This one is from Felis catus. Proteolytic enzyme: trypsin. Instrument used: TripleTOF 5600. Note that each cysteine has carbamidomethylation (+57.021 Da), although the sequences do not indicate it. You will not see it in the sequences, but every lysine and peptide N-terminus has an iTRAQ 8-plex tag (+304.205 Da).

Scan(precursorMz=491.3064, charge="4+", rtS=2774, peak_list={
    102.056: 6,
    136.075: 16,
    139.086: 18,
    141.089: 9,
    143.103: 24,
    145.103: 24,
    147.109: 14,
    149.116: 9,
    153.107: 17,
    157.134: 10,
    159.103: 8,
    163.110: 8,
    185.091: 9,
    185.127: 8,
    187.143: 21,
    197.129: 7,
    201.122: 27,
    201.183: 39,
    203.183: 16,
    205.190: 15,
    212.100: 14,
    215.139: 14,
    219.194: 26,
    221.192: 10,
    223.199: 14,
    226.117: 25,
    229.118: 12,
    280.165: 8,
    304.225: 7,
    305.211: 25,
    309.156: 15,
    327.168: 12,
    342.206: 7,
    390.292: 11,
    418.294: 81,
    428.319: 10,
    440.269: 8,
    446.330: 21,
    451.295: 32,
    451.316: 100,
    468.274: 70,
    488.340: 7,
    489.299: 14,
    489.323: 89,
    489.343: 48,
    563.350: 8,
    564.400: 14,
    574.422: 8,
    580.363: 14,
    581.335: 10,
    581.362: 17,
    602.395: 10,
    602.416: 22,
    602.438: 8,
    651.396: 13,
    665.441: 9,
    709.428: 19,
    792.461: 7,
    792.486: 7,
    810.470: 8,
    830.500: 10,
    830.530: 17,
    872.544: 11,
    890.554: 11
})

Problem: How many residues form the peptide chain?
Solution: The peptide has 12 residues.

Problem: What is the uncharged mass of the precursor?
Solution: Multiplying (m/z − 1.00728) by 4 gives a neutral mass of 1961.196 Da.

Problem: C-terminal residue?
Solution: K, that is, lysine.

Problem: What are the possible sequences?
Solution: {"IAILDIEPQTLK": "99%"}

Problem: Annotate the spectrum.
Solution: 102.056 immonium E; 305.211 intact tag; 418.294 b1; 451.316 y1; 489.343 b2; 564.400 y2; 574.422 a3; 602.416 b3; 665.441 y3; 830.530 b5; 872.544 y5-H2O; 890.554 y5

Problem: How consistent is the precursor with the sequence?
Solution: By calculation the m/z is 491.3078, which means an error of -2.9 ppm.